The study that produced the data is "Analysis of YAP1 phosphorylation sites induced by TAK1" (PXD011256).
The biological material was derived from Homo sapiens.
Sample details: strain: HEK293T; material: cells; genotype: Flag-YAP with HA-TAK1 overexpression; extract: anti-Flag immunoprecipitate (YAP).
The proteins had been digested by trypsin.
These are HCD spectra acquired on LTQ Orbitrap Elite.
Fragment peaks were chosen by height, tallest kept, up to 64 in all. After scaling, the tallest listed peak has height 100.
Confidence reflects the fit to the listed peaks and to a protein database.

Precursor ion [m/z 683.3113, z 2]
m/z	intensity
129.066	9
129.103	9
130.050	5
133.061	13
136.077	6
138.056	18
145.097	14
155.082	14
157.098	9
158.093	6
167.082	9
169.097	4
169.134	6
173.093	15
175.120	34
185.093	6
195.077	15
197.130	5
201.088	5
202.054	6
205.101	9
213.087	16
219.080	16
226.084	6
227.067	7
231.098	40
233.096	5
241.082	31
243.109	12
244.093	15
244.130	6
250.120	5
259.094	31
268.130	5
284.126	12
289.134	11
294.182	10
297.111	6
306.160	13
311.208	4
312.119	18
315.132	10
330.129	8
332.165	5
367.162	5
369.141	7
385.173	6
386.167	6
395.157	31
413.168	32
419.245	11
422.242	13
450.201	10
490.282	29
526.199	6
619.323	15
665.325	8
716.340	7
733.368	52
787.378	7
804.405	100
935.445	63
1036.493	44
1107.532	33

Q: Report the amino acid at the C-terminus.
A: Arginine [R].

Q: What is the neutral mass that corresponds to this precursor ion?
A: Neutral mass: 1364.608 Da; formula: (m/z − 1.00728) × 2.

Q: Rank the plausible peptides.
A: EEATMANEALMR
Estimated confidence: high, 99%

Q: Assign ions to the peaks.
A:
int AT-CO: 145.10
int AT-H2O: 155.08
y1-NH3: 158.09
int AT: 173.09
y1: 175.12
int EA: 201.09
int TM-CO: 205.10
int NE-H2O: 226.08
a2: 231.10
int TM: 233.10
b2-H2O: 241.08
int NE: 244.09
b2: 259.09
y2-NH3: 289.13
y2: 306.16
b3-H2O: 312.12
int ANE: 315.13
b3: 330.13
int ANEA: 386.17
b4-H2O: 413.17
y3: 419.25
y4: 490.28
y5: 619.32
y6-NH3: 716.34
y6: 733.37
y7-NH3: 787.38
y7: 804.41
y8: 935.45
y9: 1036.49
y10: 1107.53

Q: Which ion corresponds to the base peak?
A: m/z 804.405 represents y7, namely the last 7 residues (ANEALMR), charge 1+.

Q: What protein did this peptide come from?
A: Merlin (NF2, P35240), residues 365 to 376.